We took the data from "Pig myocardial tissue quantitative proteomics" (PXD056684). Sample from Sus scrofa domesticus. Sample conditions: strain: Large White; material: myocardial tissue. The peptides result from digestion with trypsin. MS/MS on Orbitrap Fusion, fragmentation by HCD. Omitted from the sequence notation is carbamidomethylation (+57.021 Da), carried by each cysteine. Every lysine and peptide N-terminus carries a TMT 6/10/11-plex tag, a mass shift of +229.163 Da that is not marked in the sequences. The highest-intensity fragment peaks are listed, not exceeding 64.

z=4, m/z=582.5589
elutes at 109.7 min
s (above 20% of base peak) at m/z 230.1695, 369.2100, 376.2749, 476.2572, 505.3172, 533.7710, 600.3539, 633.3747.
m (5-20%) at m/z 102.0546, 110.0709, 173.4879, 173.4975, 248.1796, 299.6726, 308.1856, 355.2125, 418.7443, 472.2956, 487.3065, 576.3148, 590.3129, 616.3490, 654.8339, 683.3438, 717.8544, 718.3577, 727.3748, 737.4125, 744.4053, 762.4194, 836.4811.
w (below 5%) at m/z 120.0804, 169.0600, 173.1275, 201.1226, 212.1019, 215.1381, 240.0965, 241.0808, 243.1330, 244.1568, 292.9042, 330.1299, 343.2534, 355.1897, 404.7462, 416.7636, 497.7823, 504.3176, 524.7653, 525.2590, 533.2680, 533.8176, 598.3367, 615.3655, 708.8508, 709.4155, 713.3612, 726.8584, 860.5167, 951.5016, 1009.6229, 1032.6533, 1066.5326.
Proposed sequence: LEQHVDDLEGSLEQEK
Certainty: firm, 99%
Elemental formula: C94[13C]8H165N23[15N]2O36; Monoisotopic mass: 2326.2058 Da; Matched intensity: 81%; Backbone bonds with an ion: 15 of 15; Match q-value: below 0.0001; Observed mass: 2326.206 Da
Peak annotations: 376.2749 -> y1+, 505.3172 -> y2+, 633.3747 -> y3+, 762.4194 -> y4+, 343.2534 -> b1+, 472.2956 -> b2+, 600.3539 -> b3+, 737.4125 -> b4+, 369.2100 -> b4++, 836.4811 -> b5+, 418.7443 -> b5++, 951.5016 -> b6+, 476.2572 -> b6++, 1066.5326 -> b7+, 533.7710 -> b7++, 590.3129 -> b8++, 654.8339 -> b9++, 683.3438 -> b10++, 726.8584 -> b11++, 487.3065 -> y2-H2O+, 244.1568 -> y2-H2O++, 615.3655 -> y3-H2O+, 616.3490 -> y3-NH3+, 308.1856 -> y3-H2O++, 744.4053 -> y4-H2O+, 524.7653 -> b7-H2O++, 525.2590 -> b7-NH3++, 717.8544 -> b11-H2O++, 709.4155 -> a4+, 173.1275 -> int. SL-CO, 201.1226 -> int. SL, 215.1381 -> int. LE-CO, 243.1330 -> int. LE, 330.1299 -> int. VDD, 102.0546 -> imm. E, 110.0709 -> imm. H, 230.1695 -> tag ion, 718.3577 -> b11-H2O++ 13C